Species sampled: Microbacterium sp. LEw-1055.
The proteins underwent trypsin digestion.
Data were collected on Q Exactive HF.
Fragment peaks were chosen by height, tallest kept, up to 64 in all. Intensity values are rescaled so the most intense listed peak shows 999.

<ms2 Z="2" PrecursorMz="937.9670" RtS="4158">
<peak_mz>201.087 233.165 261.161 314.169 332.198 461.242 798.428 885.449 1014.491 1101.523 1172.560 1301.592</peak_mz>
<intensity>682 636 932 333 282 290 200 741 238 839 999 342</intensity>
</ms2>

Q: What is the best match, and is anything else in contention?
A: FLAELEASESAAQAQGPR
Assignment confidence: very strong, 99%

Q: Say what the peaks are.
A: 201.087 int. AE, 233.165 a2, 261.161 b2, 314.169 int. LAE, 332.198 b3, 461.242 b4, 798.428 y8, 885.449 y9, 1014.491 y10, 1101.523 y11, 1172.560 y12, 1301.592 y13

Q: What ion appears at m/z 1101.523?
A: Assignment for m/z 1101.523: y11, i.e. the last 11 residues (SESAAQAQGPR), charge 1+.

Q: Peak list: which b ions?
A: b2, b3 and b4.

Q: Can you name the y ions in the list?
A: y8, y9, y10, y11, y12 and y13.